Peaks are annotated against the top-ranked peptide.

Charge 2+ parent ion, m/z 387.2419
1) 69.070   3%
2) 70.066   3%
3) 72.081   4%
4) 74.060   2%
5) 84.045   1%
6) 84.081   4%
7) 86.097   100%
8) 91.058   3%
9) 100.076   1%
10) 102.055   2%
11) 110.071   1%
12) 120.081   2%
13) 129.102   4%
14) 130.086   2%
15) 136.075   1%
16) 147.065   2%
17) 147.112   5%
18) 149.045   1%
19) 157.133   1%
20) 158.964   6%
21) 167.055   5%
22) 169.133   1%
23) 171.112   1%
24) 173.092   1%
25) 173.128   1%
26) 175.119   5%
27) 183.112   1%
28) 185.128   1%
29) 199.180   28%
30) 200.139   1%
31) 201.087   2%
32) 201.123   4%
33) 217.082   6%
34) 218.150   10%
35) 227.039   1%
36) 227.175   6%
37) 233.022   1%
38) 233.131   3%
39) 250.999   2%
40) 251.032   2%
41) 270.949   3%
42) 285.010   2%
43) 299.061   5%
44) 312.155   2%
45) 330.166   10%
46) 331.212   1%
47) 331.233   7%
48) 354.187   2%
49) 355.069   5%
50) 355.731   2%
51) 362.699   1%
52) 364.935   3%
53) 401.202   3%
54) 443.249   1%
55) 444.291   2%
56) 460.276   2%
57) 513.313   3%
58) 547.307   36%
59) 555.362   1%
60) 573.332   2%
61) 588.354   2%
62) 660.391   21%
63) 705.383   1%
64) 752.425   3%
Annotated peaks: immonium E-H2O at 84.05, immonium K-NH3 at 84.08, immonium L/I at 86.10, immonium E at 102.06, y1-H2O+ at 129.10, y1-NH3+ at 130.09, y1+ at 147.11, LA-CO internal at 157.13, LA internal at 185.13, a2+ at 199.18, y2-H2O+ at 200.14, y2-NH3+ at 201.12, SE internal at 217.08, y2+ at 218.15, b2+ at 227.18, LSE-H2O internal at 312.16, LSE internal at 330.17, y3+ at 331.23, SELA internal at 401.20, b4+ at 443.25, y4+ at 460.28, y5+ at 547.31, y6+ at 660.39
Peptide: ILSELAK, high, 99%
Modifications: none | Formula: C35H64N8O11 | Matched intensity: 73% | Protein: Putative transcriptional regulator, AsnC family (NVIE_024360, A0A060HT92) | Location: 11-17 | Organism: Nitrososphaera viennensis | Neutral mass: 772.469 Da

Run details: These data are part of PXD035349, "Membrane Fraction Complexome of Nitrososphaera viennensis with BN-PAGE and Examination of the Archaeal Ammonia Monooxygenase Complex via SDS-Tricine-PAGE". The sample was sourced from Nitrososphaera viennensis EN76. Experimental condition: strain: EN76; material: membrane fraction; medium: freshwater medium with ammonium chloride and pyruvate; setting: continuous bioreactor culture; extract: n-dodecyl-beta-D-maltoside solubilised membrane proteins, gel bands. Digestion enzyme: trypsin. The data come from Q Exactive HF. Peaks come from MaxQuant's processed lists, in which most multiply charged fragments are given as 1+.